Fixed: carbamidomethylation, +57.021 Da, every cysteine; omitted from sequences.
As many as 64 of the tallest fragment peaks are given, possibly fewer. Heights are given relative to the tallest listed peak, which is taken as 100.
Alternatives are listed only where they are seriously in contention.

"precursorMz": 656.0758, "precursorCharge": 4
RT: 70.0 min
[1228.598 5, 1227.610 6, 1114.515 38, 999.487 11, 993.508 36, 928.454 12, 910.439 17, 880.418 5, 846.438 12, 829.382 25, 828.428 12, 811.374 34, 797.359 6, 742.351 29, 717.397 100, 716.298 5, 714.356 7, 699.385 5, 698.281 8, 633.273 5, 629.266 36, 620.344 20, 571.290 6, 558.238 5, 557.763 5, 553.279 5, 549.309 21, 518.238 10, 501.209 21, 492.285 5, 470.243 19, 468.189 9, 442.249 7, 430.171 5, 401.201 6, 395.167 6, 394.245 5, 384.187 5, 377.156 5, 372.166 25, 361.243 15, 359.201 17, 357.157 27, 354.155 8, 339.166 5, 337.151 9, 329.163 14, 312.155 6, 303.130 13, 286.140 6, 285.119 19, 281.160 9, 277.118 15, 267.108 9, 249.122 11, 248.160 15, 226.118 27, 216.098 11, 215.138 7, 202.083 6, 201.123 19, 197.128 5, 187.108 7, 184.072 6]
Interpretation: AYHEQLSVADITNSVFEPAGMLTK [0.99]
Formula: C116H181N29O38S
Intensity explained: 87%
Bond coverage: 17 of 23
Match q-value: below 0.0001
Protein match: Tubulin alpha chain (LMXM_13_0280, E9AP62)
Protein positions: 378-401
Assignments:
| m/z | ion |
|---|---|
| 184.072 | int(NS-H2O) |
| 187.108 | int(SV) |
| 197.128 | int(IT-H2O) |
| 201.123 | int(LS) |
| 202.083 | int(NS) |
| 215.138 | int(IT) |
| 216.098 | int(TN) |
| 226.118 | int(PAG) |
| 248.160 | y2 |
| 249.122 | int(FE-CO) |
| 267.108 | int(HE) |
| 277.118 | int(FE) |
| 285.119 | int(TNS-H2O) |
| 286.140 | int(VAD) |
| 303.130 | int(TNS) |
| 354.155 | b3-H2O |
| 357.157 | int(PAGM) |
| 359.201 | y7^2+ |
| 361.243 | y3 |
| 372.166 | b3 |
| 377.156 | int(HEQ-H2O) |
| 395.167 | int(HEQ) |
| 401.201 | int(ADIT) |
| 430.171 | int(YHE) |
| 470.243 | int(PAGML) |
| 492.285 | y4 |
| 501.209 | b4 |
| 549.309 | y5 |
| 557.763 | b10^2+ |
| 571.290 | int(PAGMLT) |
| 620.344 | y6 |
| 629.266 | b5 |
| 699.385 | y7-H2O |
| 714.356 | a6 |
| 717.397 | y7 |
| 742.351 | b6 |
| 811.374 | b7-H2O |
| 828.428 | y8-H2O |
| 829.382 | b7 |
| 846.438 | y8 |
| 910.439 | b8-H2O |
| 928.454 | b8 |
| 993.508 | y9 |
| 999.487 | b9 |
| 1114.515 | b10 |
| 1227.610 | b11 |

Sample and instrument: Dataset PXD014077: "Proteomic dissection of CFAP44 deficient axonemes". Organism: Leishmania mexicana MHOM/GT/2001/U1103. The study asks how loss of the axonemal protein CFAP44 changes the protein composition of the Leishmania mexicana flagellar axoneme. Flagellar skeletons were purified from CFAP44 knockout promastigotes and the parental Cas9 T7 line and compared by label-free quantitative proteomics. Recorded for this sample: strain: MHOM/GT/2001/U1103 Cas9 T7; material: flagellar skeletons (axonemes) of promastigotes; genotype: parental (Cas9 T7); extract: detergent- and salt-insoluble flagellar skeleton fraction. Protease: trypsin. The peptide ions were fragmented by HCD; the mass spectrometer was Q Exactive.